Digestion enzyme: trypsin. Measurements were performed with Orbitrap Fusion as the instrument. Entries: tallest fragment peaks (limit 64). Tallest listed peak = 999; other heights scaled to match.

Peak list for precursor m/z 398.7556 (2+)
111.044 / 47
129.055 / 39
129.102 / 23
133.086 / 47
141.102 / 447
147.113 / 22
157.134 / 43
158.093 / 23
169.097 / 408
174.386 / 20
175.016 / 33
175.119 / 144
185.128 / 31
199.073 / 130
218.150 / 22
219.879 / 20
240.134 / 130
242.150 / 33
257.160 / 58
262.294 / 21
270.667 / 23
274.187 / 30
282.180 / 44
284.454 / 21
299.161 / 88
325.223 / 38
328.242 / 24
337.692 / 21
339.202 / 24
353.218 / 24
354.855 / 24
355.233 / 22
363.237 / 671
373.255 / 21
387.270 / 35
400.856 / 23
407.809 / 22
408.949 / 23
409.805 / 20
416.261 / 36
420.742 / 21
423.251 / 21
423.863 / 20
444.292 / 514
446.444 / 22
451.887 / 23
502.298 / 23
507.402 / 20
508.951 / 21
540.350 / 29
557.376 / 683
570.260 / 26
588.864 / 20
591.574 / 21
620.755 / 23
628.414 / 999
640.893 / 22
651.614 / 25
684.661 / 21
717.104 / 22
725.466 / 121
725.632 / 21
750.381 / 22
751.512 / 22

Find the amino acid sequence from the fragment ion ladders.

For precursor m/z 398.7556 and charge 2+: neutral mass 795.497 Da.

y ladder as read from the C-terminus, with water plus a proton (19.018) as the base:
y1 175.119: +156.101 = R
y2 274.187: +99.068 = V
y3 387.270: +113.083 = L/I
y4 444.292: +57.022 = G
y5 557.376: +113.084 = L/I
y6 628.414: +71.038 = A
y7 725.466: +97.052 = P
From the last y ion to the intact peptide (MH+): 71.04 = A

b series, N-terminal end first, starting from the mass of a proton (1.007):
b2 169.097: +168.090 = a gap that fits A + P (order open)
b3 240.134: +71.037 = A
b4 353.218: +113.084 = L/I

The matching sequence is APALGLVR, which has a calculated mass of 795.497 Da. The steps do not tell L from I, so the letters chosen there are not shown by the ladders.

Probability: 99%
Ion assignments:
* 175.12 = y1 +R
* 274.19 = y2 +V
* 387.27 = y3 +L
* 444.29 = y4 +G
* 557.38 = y5 +L
* 628.41 = y6 +A
* 725.47 = y7 +P
* 363.24 = y7(2+)
* 169.10 = b2 +AP
* 240.13 = b3 +A
* 353.22 = b4 +L
* 158.09 = y1-17
* 257.16 = y2-17
* 540.35 = y5-17
* 141.10 = a2
* 325.22 = a4
* 157.13 = internal AL-28
* 185.13 = internal AL
* 242.15 = internal ALG
* 282.18 = internal PAL
* 339.20 = internal PALG
* 355.23 = internal ALGL